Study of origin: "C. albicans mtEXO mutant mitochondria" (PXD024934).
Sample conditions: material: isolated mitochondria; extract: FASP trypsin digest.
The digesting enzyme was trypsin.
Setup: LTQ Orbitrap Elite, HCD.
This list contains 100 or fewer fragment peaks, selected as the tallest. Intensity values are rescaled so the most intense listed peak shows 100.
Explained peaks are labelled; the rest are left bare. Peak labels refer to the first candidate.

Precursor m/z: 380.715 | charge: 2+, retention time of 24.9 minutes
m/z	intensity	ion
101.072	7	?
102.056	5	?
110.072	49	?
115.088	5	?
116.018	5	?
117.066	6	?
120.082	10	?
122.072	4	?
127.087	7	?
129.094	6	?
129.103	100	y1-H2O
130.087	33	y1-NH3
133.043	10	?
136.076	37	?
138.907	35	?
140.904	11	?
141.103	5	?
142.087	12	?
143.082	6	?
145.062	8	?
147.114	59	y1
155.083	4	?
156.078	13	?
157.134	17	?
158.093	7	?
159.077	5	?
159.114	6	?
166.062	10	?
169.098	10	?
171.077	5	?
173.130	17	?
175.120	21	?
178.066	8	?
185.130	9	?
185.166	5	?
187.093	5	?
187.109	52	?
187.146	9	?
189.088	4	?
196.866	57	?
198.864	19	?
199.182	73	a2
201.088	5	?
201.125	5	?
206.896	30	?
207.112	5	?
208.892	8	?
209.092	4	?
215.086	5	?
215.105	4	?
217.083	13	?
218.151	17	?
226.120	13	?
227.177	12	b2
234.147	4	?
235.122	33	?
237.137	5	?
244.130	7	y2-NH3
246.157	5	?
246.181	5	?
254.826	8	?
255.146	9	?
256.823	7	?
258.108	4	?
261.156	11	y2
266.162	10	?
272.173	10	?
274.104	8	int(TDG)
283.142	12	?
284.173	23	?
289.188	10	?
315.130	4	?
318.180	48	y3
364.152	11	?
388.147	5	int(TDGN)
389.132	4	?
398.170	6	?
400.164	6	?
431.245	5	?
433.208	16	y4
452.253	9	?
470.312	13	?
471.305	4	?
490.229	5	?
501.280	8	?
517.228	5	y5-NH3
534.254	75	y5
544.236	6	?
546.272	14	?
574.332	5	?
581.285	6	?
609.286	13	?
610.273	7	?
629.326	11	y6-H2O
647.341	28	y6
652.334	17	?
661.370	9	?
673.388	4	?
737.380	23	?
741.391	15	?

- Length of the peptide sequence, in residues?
  Residues: 7.

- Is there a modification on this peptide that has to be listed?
  No, there is none to report.

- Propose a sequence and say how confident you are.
  LLTDGNK
Conf.: 99%

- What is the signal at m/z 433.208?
  m/z 433.208 is due to y4, that is, the last 4 residues (DGNK), charge 1+.